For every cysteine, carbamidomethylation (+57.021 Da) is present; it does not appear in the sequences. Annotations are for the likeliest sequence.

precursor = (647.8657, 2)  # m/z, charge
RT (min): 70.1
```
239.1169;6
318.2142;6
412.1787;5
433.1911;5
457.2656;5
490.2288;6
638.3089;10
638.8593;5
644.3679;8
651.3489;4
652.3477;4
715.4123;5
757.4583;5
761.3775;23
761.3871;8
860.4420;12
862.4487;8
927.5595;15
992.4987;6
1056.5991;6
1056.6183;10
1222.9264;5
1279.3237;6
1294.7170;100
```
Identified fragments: [(644.37, "y(5)"), (757.46, "y(6) +L"), (927.56, "y(8) +GL"), (1056.60, "y(9) +E"), (239.12, "b(2) +TH"), (651.35, "b(6)"), (638.86, "precursor-H2O++"), (1294.72, "precursor")]
Likeliest peptide: THEGLLDILQR, 90%
Modifications: none
Elemental formula: C56H95N17O18
Monoisotopic mass: 1293.7041 Da
Backbone bonds with an ion: 4 of 10

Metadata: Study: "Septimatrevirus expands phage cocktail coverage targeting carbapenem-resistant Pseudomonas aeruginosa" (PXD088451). For digestion, trypsin was used. Acquired on timsTOF HT.